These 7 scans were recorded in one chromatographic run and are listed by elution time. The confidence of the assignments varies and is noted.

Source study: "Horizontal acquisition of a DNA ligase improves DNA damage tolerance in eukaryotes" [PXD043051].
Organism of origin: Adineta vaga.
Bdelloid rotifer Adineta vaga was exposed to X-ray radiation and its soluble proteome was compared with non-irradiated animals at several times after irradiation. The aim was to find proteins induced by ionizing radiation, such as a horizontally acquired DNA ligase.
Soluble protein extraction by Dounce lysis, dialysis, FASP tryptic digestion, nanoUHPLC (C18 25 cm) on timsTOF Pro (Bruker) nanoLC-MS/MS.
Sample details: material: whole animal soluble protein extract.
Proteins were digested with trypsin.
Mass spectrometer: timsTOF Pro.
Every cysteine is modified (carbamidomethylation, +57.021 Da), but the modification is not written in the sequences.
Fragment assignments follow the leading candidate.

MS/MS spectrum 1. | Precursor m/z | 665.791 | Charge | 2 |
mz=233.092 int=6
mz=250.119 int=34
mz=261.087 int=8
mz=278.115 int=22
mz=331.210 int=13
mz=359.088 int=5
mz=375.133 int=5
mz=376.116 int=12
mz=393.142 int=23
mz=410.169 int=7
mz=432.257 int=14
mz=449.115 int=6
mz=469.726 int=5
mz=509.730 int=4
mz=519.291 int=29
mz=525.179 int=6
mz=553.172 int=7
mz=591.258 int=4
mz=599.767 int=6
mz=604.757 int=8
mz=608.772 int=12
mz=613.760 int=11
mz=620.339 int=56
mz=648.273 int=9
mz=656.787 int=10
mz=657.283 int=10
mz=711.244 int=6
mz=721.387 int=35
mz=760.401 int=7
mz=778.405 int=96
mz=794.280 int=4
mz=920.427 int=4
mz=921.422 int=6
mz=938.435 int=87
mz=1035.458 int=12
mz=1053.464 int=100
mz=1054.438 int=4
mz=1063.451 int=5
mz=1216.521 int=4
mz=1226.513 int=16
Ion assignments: none
Rank 1: none found
Neutral mass: 1329.567 Da

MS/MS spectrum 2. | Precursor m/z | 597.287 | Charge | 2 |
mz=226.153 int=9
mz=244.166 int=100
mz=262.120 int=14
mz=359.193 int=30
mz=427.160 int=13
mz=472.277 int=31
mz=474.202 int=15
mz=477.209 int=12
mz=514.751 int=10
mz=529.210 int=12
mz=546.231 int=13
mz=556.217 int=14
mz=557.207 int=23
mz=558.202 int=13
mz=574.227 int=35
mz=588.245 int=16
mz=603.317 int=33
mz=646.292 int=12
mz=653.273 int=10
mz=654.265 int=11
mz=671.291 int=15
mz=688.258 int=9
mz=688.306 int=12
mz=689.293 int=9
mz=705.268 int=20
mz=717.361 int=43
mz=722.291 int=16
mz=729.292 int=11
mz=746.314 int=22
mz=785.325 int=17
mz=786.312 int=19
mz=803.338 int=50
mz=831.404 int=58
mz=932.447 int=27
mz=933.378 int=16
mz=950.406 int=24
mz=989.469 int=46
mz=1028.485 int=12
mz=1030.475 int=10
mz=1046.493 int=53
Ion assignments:
ion	m/z
y2+ +PK	244.166
y3+ +D	359.193
y4+ +L	472.277
y5+ +M	603.317
b8+	950.406
y2-H2O+	226.153
b4-NH3+	427.160
b6-NH3+	705.268
b8-NH3+	933.378
Rank 1: S(-18.01)M(+15.99)INFMLDPK [35%]
Neutral mass: 1192.559 Da

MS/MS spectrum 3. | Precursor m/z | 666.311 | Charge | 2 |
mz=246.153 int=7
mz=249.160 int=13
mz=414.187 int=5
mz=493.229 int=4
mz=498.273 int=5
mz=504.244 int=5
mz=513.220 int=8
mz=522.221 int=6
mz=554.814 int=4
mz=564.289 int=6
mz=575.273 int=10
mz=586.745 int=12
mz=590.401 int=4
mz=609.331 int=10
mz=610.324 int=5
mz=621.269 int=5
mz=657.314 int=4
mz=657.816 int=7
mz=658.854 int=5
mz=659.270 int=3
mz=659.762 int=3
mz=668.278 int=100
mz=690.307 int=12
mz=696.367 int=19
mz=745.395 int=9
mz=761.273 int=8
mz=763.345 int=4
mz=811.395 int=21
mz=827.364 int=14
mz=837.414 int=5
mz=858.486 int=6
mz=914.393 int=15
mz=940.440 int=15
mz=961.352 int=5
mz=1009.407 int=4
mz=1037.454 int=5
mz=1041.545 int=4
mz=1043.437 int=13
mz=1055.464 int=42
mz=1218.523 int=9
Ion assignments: none
Rank 1: no peptide assigned
Neutral mass: 1330.607 Da

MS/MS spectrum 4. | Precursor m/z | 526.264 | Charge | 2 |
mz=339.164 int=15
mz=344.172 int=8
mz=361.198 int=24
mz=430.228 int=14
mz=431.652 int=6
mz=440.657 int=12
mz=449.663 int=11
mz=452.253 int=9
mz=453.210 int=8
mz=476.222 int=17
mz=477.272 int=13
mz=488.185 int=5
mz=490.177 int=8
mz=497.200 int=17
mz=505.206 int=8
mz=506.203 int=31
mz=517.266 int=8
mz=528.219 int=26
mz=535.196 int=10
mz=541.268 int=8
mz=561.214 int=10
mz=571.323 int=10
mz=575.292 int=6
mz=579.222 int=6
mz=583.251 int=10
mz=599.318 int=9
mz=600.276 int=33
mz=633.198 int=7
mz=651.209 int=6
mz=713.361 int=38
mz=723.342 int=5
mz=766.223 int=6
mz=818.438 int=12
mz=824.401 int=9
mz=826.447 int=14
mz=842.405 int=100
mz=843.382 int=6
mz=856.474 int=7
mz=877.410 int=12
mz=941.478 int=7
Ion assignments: none
Rank 1: unidentified
Neutral mass: 1050.513 Da

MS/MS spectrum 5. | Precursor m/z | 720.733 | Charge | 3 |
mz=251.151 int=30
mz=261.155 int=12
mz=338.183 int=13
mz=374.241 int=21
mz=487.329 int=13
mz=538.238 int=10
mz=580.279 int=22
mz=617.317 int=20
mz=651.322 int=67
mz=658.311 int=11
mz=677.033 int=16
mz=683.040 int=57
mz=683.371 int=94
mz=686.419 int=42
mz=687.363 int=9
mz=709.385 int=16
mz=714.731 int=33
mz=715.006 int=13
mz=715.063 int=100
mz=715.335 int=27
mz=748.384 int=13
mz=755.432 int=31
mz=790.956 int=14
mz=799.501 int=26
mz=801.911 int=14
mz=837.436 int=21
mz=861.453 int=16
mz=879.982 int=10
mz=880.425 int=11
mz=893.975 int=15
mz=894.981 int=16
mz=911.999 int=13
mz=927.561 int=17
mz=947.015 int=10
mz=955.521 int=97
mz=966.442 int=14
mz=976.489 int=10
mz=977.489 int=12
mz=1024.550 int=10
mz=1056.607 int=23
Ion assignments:
ion	m/z
y2+ +NK	261.155
y3+ +L	374.241
y4+ +I	487.329
y6+ +QA	686.419
y7+ +I	799.501
y8+ +Q	927.561
y9+ +E	1056.607
b11++	617.317
b14++ +QIQ	801.911
b15++ +A	837.436
b16++ +I	893.975
parent-H2O+++	714.731
parent-NH3+++	715.063
Rank 1: IANSQALIDREQIQAILNK plus a sodium ion in place of a proton (+21.982 Da), site not determined [40%]
Neutral mass: 2159.177 Da

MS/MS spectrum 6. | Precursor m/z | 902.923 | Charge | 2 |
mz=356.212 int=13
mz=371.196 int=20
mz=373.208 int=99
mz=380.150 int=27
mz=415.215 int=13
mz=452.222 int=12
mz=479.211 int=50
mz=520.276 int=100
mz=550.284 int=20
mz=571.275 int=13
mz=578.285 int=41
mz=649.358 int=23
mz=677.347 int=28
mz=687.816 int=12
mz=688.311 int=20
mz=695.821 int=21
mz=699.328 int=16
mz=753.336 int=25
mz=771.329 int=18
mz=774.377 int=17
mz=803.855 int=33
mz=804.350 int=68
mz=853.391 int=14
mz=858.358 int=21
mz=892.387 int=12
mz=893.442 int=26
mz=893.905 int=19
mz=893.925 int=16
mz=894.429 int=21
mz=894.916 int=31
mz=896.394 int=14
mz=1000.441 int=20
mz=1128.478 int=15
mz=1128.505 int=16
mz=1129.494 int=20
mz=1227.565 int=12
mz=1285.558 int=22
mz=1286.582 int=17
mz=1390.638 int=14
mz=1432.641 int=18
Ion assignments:
ion	m/z
y3+ +PEK	373.208
y4+ +F	520.276
y6+ +ND(+21.98)	771.329
y7+ +S	858.358
y9+ +AA	1000.441
y10+ +Q	1128.505
y11+ +V	1227.565
y12+ +Y	1390.638
y12++	695.821
y13++ +D	753.336
y14++ +T	803.855
y15++ +V	853.391
b4+	415.215
b5+ +Y	578.285
b6+ +V	677.347
b12+	1285.558
b13+ +F	1432.641
a6+	649.358
parent-H2O++	893.925
parent-H2O++ 13C	894.429
Rank 1: VVTDYVQAASNDFPEK and a sodium ion in place of a proton (+21.982 Da), position not fixed by the fragments [90%]
Neutral mass: 1803.831 Da

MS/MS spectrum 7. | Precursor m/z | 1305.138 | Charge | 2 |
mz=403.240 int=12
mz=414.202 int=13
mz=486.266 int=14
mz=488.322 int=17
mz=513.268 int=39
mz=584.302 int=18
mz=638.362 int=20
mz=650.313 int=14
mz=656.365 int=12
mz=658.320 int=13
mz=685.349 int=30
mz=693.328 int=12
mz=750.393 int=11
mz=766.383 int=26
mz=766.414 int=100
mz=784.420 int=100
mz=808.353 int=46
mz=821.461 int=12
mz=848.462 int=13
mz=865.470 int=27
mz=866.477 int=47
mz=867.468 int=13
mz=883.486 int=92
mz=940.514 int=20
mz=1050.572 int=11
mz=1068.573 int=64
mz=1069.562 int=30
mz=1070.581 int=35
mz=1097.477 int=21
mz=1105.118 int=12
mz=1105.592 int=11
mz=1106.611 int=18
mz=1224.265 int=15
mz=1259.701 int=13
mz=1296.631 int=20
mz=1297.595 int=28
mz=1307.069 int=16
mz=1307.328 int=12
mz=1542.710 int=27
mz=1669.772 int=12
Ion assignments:
ion	m/z
y9+	1097.477
y14+	1669.772
b4+	414.202
b5+ +V	513.268
b6+ +A	584.302
b7+ +T	685.349
b8+ +V	784.420
b9+ +V	883.486
b10+ +G	940.514
b11+ +Q	1068.573
b8-H2O+	766.414
b9-H2O+	865.470
b9-NH3+	866.477
b11-H2O+	1050.572
parent-NH3++	1296.631
Rank 1: NLADVATVVGQPVTFSCECFGLPK [90%]
Intensity explained: 58% | Neutral mass: 2608.261 Da